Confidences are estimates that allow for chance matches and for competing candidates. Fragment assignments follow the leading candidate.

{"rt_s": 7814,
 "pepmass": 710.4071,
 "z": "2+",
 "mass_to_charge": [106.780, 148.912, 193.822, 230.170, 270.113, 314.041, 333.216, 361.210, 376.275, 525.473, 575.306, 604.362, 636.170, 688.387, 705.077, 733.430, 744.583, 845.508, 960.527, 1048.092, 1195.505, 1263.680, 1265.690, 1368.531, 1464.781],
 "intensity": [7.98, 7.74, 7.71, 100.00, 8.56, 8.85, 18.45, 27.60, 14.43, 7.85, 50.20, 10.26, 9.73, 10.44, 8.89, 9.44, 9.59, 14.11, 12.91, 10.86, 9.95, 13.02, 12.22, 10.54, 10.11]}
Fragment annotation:
y1: 376.275
y3: 604.362
y5: 845.508
y6: 960.527
b1: 361.210
b3: 575.306
b4: 688.387
a1: 333.216
tag ion: 230.170
First choice: [TMT6plex]-MVDLQNNK[TMT6plex]
Chance of being right: 0.99
PTMs: a TMT 6/10/11-plex tag on the N-terminus and a TMT 6/10/11-plex tag on K8; Molecular formula: C55[13C]8H108N14[15N]2O18S; Calculated monoisotopic mass: 1418.7957 Da; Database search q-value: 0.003; Organism: Oryctolagus cuniculus

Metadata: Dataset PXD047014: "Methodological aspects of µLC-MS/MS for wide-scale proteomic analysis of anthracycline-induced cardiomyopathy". The analysed material came from Oryctolagus cuniculus. Sample details: strain: New Zealand White; material: left ventricular myocardium; tmt channels: daunorubicin-treated and saline control, 3 animals each. Proteolytic enzyme: trypsin. Fragmentation: HCD; instrument: Q Exactive.